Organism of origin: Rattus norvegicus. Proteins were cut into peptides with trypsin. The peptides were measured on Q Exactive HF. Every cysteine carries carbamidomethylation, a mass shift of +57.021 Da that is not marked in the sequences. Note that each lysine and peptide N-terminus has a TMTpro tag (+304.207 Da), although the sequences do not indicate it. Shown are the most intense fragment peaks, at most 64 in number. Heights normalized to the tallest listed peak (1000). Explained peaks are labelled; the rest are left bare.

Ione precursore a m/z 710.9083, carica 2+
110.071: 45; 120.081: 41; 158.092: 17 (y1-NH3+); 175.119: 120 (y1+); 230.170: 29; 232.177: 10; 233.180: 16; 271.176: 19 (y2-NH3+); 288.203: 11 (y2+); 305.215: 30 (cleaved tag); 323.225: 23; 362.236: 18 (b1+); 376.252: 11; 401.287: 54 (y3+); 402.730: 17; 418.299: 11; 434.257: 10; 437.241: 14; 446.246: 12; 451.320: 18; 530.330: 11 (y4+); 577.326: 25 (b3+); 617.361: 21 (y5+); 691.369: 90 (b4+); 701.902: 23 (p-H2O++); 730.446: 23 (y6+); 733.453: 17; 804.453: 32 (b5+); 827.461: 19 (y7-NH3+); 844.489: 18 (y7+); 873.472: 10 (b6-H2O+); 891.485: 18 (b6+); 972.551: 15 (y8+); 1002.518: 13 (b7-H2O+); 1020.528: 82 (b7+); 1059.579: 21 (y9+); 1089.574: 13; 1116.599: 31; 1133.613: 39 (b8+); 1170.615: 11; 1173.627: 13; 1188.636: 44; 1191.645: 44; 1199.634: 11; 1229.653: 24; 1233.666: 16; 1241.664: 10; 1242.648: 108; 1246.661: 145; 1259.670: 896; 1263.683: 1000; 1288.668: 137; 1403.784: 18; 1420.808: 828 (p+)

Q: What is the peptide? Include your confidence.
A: GSQNLSELLR
ID confidence: firm, 99%